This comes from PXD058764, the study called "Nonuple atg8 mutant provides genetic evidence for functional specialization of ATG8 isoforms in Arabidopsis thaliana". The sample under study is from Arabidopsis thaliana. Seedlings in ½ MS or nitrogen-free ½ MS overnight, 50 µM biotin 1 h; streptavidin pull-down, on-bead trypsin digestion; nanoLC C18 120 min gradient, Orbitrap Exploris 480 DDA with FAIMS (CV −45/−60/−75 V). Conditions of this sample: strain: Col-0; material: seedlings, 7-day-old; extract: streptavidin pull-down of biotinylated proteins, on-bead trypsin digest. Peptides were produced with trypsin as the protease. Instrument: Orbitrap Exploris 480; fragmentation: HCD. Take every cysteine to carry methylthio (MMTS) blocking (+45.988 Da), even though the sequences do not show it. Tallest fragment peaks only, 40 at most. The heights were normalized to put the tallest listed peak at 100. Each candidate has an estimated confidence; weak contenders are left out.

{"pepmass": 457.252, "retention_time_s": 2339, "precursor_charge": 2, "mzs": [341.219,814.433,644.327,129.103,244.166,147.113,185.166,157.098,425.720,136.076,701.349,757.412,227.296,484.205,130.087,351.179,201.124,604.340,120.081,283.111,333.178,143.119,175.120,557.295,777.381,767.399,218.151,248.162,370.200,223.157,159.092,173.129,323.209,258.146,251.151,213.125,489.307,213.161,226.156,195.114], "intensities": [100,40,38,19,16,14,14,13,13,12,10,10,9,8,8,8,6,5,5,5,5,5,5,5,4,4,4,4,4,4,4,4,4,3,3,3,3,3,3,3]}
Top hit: VGISTDPPK
How sure: confident
Share of listed intensity explained: 69%; Measured neutral mass: 912.489 Da; Residues whose order the peaks leave open: T5-D6
Fragment assignments:
y(3): 341.219
y(8): 814.433
y(6): 644.327
a(2): 129.103
y(2): 244.166
y(1): 147.113
b(2): 157.098
y(7): 757.412
y(1)-NH3: 130.087
internal IS: 201.124
y(5): 557.295
b(8): 767.399
y(7)-H2O++: 370.200
internal IS-CO: 173.129
y(3)-H2O: 323.209
internal GIS: 258.146
y(2)-H2O: 226.156
internal PP: 195.114